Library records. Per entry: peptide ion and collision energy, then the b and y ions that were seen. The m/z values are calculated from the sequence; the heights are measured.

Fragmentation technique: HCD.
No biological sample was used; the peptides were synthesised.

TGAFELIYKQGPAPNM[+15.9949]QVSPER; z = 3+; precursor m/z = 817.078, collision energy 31
159.076,449 <b2>
175.119,165 <y1>
230.114,603 <b3>
304.162,21 <y2>
377.182,138 <b4>
401.214,294 <y3>
431.708,24 <y7^2>
488.246,470 <y4>
488.729,27 <y8^2>
506.225,233 <b5>
537.256,1000 <y9^2>
572.774,20 <y10^2>
587.315,220 <y5>
619.309,302 <b6>
621.301,113 <y11^2>
649.812,113 <y12^2>
713.841,77 <y13^2>
715.373,189 <y6>
732.393,174 <b7>
777.888,385 <y14^2>
859.420,568 <y15^2>
862.409,96 <y7>
895.456,62 <b8>
915.962,364 <y16^2>
972.504,391 <y17^2>
976.452,96 <y8>
1037.025,212 <y18^2>
1073.504,474 <y9>
1110.560,115 <y19^2>
1144.542,64 <y10>
1151.609,72 <b10>
1208.631,59 <b11>
1241.594,152 <y11>
1298.616,218 <y12>
1376.721,77 <b13>
1426.674,85 <y13>
1554.769,24 <y14>

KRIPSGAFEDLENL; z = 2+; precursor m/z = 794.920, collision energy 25
132.102,58 <y1>
246.145,153 <y2>
375.187,44 <y3>
398.287,78 <b3>
488.271,62 <y4>
551.288,194 <b10^2>
607.830,150 <b11^2>
672.351,552 <b12^2>
729.373,1000 <b13^2>
986.542,73 <b9>
1101.569,161 <b10>
1214.653,101 <b11>
1343.695,108 <b12>

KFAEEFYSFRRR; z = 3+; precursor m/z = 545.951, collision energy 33
175.119,684 <y1>
276.171,79 <b2>
317.698,10 <y4^2>
331.220,25 <y2>
347.208,18 <b3>
442.746,17 <y6^2>
476.250,9 <b4>
516.280,121 <y7^2>
580.802,166 <y8^2>
605.293,9 <b5>
645.323,181 <y9^2>
653.317,8 <b10^2>
680.841,945 <y10^2>
731.367,46 <b11^2>
754.376,1000 <y11^2>
915.425,12 <b7>

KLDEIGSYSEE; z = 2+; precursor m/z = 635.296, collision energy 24
148.060,1000 <y1>
242.186,44 <b2>
277.103,323 <y2>
357.213,86 <b3>
364.135,372 <y3>
372.200,14 <b7^2>
453.732,27 <b8^2>
486.256,171 <b4>
497.248,120 <b9^2>
527.198,182 <y4>
561.769,98 <b10^2>
599.340,706 <b5>
614.230,49 <y5>
656.361,134 <b6>
671.252,282 <y6>
743.393,372 <b7>
784.336,135 <y7>
906.457,704 <b8>
993.489,683 <b9>
1122.531,739 <b10>

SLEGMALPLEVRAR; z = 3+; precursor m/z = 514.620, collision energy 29
175.119,20 <y1>
201.123,171 <b2>
251.166,10 <y4^2>
330.166,22 <b3>
387.187,11 <b4>
420.756,229 <y7^2>
477.298,92 <y8^2>
501.326,16 <y4>
512.817,208 <y9^2>
578.337,97 <y10^2>
606.848,660 <y11^2>
630.368,3 <y5>
671.369,1000 <y12^2>
727.911,4 <y13^2>
840.505,70 <y7>
953.589,5 <y8>
1024.626,3 <y9>

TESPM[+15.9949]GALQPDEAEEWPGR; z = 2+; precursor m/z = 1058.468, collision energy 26
175.119,20 <y1>
318.130,13 <b3>
329.193,508 <y3>
515.273,170 <y4>
562.218,43 <b5>
644.315,69 <y5>
690.276,152 <b7>
773.358,65 <y6>
803.360,204 <b8>
844.395,65 <y7>
899.907,912 <y16^2>
931.419,492 <b9>
943.423,431 <y17^2>
973.437,59 <y8>
1185.517,1000 <y10>
1313.576,186 <y11>
1426.660,141 <y12>
1554.718,42 <y14>
1601.664,20 <b15>

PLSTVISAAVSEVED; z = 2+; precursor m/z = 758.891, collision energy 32
134.045,295 <y1>
211.144,284 <b2>
263.087,542 <y2>
298.176,467 <b3>
362.156,278 <y3>
399.224,318 <b4>
498.292,865 <b5>
578.230,234 <y5>
611.376,804 <b6>
769.445,359 <b8>
840.483,1000 <b9>
939.551,463 <b10>

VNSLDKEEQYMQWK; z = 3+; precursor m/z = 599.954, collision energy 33
147.113,680 <y1>
214.119,750 <b2>
301.151,210 <b3>
333.192,1000 <y2>
461.251,392 <y3>
592.291,522 <y4>
635.300,333 <y9^2>
657.357,344 <b6>
692.814,403 <y10^2>
749.356,204 <y11^2>
755.354,596 <y5>
786.399,63 <b7>
792.872,670 <y12^2>
849.893,522 <y13^2>
883.413,233 <y6>
915.442,114 <b8>
1012.456,306 <y7>
1141.498,480 <y8>
1269.593,86 <y9>
1384.620,152 <y10>

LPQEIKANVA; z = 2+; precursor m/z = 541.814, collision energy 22
189.123,28 <y2>
211.144,84 <b2>
303.166,7 <y3>
339.203,28 <b3>
374.203,10 <y4>
436.745,117 <y8^2>
447.756,25 <b8^2>
468.245,65 <b4>
485.272,1000 <y9^2>
497.290,294 <b9^2>
502.298,51 <y5>
581.329,162 <b5>
615.382,51 <y6>
709.424,15 <b6>
744.425,69 <y7>
780.461,12 <b7>
872.484,118 <y8>
894.504,28 <b8>
969.536,19 <y9>
993.573,6 <b9>

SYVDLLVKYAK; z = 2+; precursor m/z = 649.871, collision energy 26
147.113,417 <y1>
218.150,84 <y2>
251.103,874 <b2>
350.171,215 <b3>
381.213,161 <y3>
465.198,292 <b4>
475.289,51 <y8^2>
509.308,222 <y4>
524.824,771 <y9^2>
578.282,212 <b5>
606.355,155 <y10^2>
608.377,427 <y5>
691.366,189 <b6>
721.461,489 <y6>
790.435,63 <b7>
834.545,244 <y7>
918.529,56 <b8>
949.572,1000 <y8>
1048.640,599 <y9>
1081.593,65 <b9>
1152.630,86 <b10>

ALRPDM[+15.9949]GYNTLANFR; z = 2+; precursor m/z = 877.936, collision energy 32
175.119,335 <y1>
185.128,159 <b2>
322.187,71 <y2>
341.230,525 <b3>
436.230,62 <y3>
553.309,1000 <b5>
568.264,46 <b10^2>
620.352,83 <y5>
707.825,123 <y12^2>
790.880,50 <b14^2>
998.505,70 <y8>
1055.527,133 <y9>
1202.562,197 <y10>
1319.641,73 <b12>
1414.642,135 <y12>